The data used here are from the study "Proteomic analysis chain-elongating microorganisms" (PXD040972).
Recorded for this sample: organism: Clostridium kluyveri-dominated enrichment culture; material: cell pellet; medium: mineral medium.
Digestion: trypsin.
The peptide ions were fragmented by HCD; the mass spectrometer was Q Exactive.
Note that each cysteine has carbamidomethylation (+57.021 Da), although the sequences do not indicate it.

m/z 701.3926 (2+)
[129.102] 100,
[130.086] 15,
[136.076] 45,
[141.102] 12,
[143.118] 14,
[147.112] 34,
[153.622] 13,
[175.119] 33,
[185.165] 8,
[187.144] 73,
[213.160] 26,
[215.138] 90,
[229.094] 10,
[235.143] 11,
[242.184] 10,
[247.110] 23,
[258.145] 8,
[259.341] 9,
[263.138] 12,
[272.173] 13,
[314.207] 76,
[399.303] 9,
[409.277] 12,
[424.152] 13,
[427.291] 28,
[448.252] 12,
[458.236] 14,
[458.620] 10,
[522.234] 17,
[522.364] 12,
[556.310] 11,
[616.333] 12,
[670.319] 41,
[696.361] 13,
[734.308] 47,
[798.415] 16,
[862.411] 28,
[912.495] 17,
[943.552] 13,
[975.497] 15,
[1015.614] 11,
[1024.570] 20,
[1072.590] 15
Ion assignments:
y1+	175.119
y4+	522.234
y6+	734.308
y7+	862.411
y8+	975.497
b2+	215.138
b3+	314.207
b4+	427.291
y4-CH4SO+	458.236
y6-CH4SO+	670.319
y7-CH4SO+	798.415
b4-H2O+	409.277
b5-H2O+	522.364
a2+	187.144
LV-CO internal	185.165
LV internal	213.160
IK internal	242.184
Putative IDs:
1. TLVLIKPDAM(+15.99)ER (0.99)
PTMs: oxidation on M10
Chemical formula: C61H108N16O19S
Calculated monoisotopic mass: 1400.7697 Da
Error: +0.6 ppm
Explained intensity: 53%
Precursor neutral mass: 1400.771 Da
Order not shown by the fragments: T1-L2, P7-D8, A9-E11